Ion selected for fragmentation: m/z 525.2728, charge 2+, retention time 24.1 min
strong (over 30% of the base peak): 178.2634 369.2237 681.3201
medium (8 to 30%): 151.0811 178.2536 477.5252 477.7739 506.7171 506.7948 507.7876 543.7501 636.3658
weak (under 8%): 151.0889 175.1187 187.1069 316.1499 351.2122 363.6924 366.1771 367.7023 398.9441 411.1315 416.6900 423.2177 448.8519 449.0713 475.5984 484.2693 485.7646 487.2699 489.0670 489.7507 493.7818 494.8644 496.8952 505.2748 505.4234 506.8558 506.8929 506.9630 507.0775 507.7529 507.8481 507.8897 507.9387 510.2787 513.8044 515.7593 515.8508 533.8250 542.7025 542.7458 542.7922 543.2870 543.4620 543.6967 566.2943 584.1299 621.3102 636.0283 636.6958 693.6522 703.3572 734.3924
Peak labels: y1 175.1187 | y3 369.2237 | y5 621.3102 | y6 734.3924 | y6²⁺ 367.7023 | b2 187.1069 | b3 316.1499 | b5 566.2943 | b6 681.3201 | y3-H2O 351.2122 | y7-H2O²⁺ 423.2177 | int. LHD 366.1771
Ranked matches:
1) SVELHDPPR (high, 99%)
Mods: none | Molecular formula: C45H72N14O15 | Monoisotopic mass: 1048.5302 Da | Share of listed intensity explained: 48% | Bonds covered: 6 of 8 | Observed mass: 1048.531 Da | Order taken from the database: S1-V2

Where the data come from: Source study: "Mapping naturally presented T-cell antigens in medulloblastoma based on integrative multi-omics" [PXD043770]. The sample is from Homo sapiens. Immunopeptidomics atlas of medulloblastoma: HLA class I and class II peptides were immunoprecipitated from tumors of patients and sequenced by LC-MS/MS to find tumor-associated antigens, compared against a benign immunopeptidome database and integrated with transcriptomic and epigenetic data. Each tumor gives HLA class I and, for some, class II eluates, often with repeated injections. Experimental condition: material: brain tumor tissue; clinical group: medulloblastoma; extract: HLA class I immunoprecipitation (W6/32). Take into account that no protease digestion was applied to these peptides. Peptides were fragmented with CID and the spectra were recorded on Orbitrap Fusion Lumos.